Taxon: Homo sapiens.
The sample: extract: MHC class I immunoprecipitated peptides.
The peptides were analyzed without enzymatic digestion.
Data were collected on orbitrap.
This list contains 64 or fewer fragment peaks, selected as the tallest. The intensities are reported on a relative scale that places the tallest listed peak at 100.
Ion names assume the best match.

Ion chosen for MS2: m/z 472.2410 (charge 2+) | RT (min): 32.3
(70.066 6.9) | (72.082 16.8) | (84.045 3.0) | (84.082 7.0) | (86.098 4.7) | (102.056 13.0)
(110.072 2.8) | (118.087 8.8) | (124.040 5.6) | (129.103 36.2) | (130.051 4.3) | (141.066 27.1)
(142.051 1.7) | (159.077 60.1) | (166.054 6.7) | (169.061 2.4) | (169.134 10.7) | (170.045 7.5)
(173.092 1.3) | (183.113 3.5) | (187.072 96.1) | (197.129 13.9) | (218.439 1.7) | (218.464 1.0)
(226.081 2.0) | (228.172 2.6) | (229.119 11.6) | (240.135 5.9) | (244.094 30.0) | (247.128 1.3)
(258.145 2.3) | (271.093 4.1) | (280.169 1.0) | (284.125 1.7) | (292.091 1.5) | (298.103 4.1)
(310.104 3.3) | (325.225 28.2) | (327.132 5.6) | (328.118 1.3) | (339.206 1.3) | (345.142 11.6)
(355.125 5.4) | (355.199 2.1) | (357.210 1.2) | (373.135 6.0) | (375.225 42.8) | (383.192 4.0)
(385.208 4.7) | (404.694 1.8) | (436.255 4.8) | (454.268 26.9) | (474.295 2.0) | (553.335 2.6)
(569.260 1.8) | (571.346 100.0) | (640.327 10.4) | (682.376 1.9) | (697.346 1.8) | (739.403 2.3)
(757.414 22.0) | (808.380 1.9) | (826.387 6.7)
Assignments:
118.087 y1
247.128 y2
375.225 y3
474.295 y4
571.346 y5
757.414 y7
187.072 b2
244.094 b3
373.135 b4
569.260 b6
697.346 b7
826.387 b8
229.119 y2-H2O
357.210 y3-H2O
553.335 y5-H2O
682.376 y6-H2O
739.403 y7-H2O
169.061 b2-H2O
226.081 b3-H2O
355.125 b4-H2O
808.380 b8-H2O
404.694 b8-H2O(2+)
159.077 a2
345.142 a4
169.134 int PV-CO
197.129 int PV
228.172 int VK
240.135 int KE-H2O
258.145 int KE
284.125 int GEP
325.225 int PVK
383.192 int GEPV
454.268 int EPVK
70.066 immonium P
72.082 immonium V
84.045 immonium E-H2O
84.082 immonium K-NH3
102.056 immonium E
Top candidate: GEGEPVKEV (99%)
Modified residues: none
Monoisotopic mass: 942.4658 Da
Bonds covered: 7 of 8
Protein: WW domain-binding protein 1 (WBP1, Q96G27)
Organism: Homo sapiens
Measured neutral mass: 942.467 Da